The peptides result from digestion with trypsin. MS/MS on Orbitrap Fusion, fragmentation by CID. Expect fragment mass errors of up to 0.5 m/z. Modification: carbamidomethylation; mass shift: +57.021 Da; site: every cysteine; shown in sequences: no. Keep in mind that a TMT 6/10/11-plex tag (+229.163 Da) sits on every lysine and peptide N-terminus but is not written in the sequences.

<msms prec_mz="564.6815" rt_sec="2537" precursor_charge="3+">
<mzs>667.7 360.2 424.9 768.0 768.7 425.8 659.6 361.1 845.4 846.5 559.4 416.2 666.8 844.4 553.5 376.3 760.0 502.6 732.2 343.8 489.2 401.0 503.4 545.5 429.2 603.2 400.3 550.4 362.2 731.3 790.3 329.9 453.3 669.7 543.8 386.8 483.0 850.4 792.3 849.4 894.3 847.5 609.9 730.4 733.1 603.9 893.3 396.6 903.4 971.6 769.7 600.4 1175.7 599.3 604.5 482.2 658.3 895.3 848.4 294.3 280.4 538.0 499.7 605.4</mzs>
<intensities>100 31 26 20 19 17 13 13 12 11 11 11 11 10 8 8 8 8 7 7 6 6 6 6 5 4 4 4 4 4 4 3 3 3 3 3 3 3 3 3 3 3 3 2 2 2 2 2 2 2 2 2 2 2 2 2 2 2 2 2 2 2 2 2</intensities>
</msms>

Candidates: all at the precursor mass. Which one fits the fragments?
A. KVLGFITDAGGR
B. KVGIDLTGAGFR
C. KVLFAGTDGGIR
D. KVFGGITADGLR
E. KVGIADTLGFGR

Answer: A (KVLGFITDAGGR). b and y ions matched in the spectrum: 13 for A, 7 for B, 8 for C, 4 for D and 6 for E.

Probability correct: 99%
What each peak is: 360.2 [y4], 553.5 [y11++], 666.8 [b8++], 893.3 [y9]